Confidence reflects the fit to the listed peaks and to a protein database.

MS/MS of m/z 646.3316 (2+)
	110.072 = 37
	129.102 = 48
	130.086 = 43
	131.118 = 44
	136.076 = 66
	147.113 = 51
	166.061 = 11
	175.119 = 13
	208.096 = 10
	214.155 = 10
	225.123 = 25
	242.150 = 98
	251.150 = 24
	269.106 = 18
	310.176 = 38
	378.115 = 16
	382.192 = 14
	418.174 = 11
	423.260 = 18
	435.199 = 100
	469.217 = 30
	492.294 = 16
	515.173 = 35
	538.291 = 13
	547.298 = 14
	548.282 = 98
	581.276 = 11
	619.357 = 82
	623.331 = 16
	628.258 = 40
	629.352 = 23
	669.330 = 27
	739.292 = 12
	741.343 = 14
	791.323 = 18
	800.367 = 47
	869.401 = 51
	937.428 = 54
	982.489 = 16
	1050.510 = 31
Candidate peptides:
  LQIHMMDLYK (99%)
Modifications: none
Precursor mass error: +1.7 ppm
Intensity explained: 71%
Cleavages seen: 8 of 9
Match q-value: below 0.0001
Neutral mass: 1290.649 Da
Assignments: 435.20 (b7(2+)); 242.15 (b2); 136.08 (imm. Y); 937.43 (y7); 147.11 (y1); 869.40 (b7); 129.10 (y1-H2O); 800.37 (y6); 130.09 (y1-NH3); 310.18 (y2); 110.07 (imm. H); 515.17 (int HMMD); 1050.51 (y8); 469.22 (y7(2+)); 669.33 (y5); 225.12 (b2-NH3); 251.15 (int IH); 423.26 (y3); 269.11 (int HM); 982.49 (b8); 492.29 (b4); 378.12 (int MMD); 623.33 (b5); 382.19 (int IHM); 538.29 (y4); 581.28 (y9-NH3(2+)); 214.16 (a2)

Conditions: Organism of origin: Helicobacter cinaedi CCUG 18818 = ATCC BAA-847. Conditions of this sample: strain: ATCC BAA-847. Digestion: trypsin. For these measurements the instrument was Q Exactive HF.